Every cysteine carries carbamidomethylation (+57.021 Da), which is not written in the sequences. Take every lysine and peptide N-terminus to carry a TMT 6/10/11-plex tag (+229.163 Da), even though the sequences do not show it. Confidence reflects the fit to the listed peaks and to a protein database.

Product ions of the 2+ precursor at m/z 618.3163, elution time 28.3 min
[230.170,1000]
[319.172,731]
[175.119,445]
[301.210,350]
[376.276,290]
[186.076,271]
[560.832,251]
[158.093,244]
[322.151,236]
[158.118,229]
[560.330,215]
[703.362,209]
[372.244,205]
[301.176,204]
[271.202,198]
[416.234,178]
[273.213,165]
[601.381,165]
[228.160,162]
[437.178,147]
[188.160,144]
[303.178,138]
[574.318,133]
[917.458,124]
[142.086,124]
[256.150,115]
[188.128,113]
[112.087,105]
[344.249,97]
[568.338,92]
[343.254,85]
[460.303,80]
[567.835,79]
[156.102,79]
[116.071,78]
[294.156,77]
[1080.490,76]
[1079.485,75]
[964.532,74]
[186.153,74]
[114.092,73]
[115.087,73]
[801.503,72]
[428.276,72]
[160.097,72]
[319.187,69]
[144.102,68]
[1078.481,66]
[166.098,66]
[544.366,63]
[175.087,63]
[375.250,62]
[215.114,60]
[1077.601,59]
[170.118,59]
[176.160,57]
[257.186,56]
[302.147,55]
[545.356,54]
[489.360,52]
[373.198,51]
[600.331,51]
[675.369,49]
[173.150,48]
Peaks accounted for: y(1) (175.119) | y(3) (319.172) | b(1) (301.210) | b(2) (372.244) | b(3) (574.318) | b(4) (703.362) | b(6) (917.458) | y(1)-NH3 (158.093) | y(2)-NH3 (215.114) | y(3)-NH3 (302.147) | a(1) (273.213) | a(2) (344.249) | a(4) (675.369) | immonium R-NH3 (112.087) | cleaved tag (230.170)
Sequence: AAW(ox)EVDSGR (confidence 0.90)
PTMs: oxidation on W3
Molecular formula: C50[13C]4H83N14[15N]O18
Precursor mass error: +2.9 ppm
Matched intensity: 43%
Bonds covered: 6 of 8
Source protein: Medium-chain specific acyl-CoA dehydrogenase, mitochondrial (Acadm, P45952)
Protein's organism: Mus musculus
Measured neutral mass: 1234.618 Da
Order not shown by the fragments: V5-D6, S7-G8

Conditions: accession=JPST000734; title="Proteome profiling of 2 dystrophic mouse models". Sampled organism(s): Mus musculus. Experimental condition: strain: C57BL/6 background; material: tibialis anterior muscle; health: mixed: healthy and Duchenne muscular dystrophy models; time: 16 weeks of age; multiplexed genotypes: wild type, mdx, mdx52 (3 mice each); fraction: IEF fraction 35. The peptides result from digestion with trypsin. For these measurements the instrument was Q Exactive and fragmentation was done by HCD.